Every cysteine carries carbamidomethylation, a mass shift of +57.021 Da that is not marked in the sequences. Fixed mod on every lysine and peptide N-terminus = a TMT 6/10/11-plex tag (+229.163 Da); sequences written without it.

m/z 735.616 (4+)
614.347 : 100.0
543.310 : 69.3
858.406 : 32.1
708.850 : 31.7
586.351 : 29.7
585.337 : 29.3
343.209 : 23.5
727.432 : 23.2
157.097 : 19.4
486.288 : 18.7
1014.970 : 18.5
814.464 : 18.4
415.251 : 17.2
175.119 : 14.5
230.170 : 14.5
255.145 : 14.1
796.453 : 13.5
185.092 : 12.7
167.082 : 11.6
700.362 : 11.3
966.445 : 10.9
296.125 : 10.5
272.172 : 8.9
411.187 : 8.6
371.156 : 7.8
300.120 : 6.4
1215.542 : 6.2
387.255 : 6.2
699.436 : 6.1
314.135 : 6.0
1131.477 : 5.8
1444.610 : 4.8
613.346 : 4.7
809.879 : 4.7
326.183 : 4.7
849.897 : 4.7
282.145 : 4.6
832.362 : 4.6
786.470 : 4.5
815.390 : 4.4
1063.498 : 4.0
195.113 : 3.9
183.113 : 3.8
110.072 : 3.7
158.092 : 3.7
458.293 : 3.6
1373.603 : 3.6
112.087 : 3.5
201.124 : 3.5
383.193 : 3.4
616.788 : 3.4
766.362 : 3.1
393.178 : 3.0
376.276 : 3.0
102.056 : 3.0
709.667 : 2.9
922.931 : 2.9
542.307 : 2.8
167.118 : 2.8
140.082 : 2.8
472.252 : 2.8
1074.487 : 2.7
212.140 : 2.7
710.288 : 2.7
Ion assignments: [(102.06, "imm(E)"), (112.09, "imm(R-NH3)"), (157.10, "int(SP-CO)"), (158.09, "y(1)-NH3"), (167.08, "int(SP-H2O)"), (167.12, "int(PP-CO)"), (175.12, "y(1)"), (183.11, "int(IS-H2O)"), (185.09, "int(SP)"), (195.11, "int(PP)"), (201.12, "int(IS)"), (230.17, "tag ion"), (255.15, "y(2)-NH3"), (272.17, "y(2)"), (282.15, "int(SPP)"), (296.13, "int(PSE-H2O)"), (300.12, "int(PSD)"), (314.14, "int(PSE)"), (326.18, "y(3)-NH3"), (343.21, "y(3)"), (371.16, "int(PSDA)"), (387.26, "a(2)"), (411.19, "int(PPSE)"), (415.25, "b(2)"), (458.29, "a(3)"), (472.25, "y(4)"), (486.29, "b(3)"), (543.31, "b(4)"), (585.34, "y(5)"), (586.35, "a(5)"), (614.35, "b(5)"), (616.79, "y(10)++"), (699.44, "a(6)"), (700.36, "y(6)"), (708.85, "y(12)++"), (727.43, "b(6)"), (766.36, "y(13)++"), (786.47, "a(7)"), (796.45, "b(7)-H2O"), (809.88, "y(14)++"), (814.46, "b(7)"), (815.39, "y(7)"), (849.90, "y(15)-NH3++"), (858.41, "y(15)++"), (922.93, "y(16)++"), (966.45, "y(17)++"), (1014.97, "y(18)++"), (1063.50, "y(19)++"), (1215.54, "y(10)-NH3")]
Peptide call: NAAGAISPPSEPSDAITCRDDLEAPR [99%]
Mods: only the fixed ones
Formula: C119[13C]4H200N35[15N]O45S
Monoisotopic mass: 2938.4294 Da
Share of listed intensity explained: 93%
Backbone bonds with an ion: 21 of 25
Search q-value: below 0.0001
From protein: Titin (Ttn, A2ASS6)
Location: 23224-23249
Neutral mass: 2938.435 Da
Stretches of unproven order: N1-A2, A15-I16, T17-R19

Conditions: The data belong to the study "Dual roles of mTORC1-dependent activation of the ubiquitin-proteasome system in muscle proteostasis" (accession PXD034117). Sample source (organism): Mus musculus. The enzyme used for digestion was trypsin. Acquisition instrument: Q Exactive HF.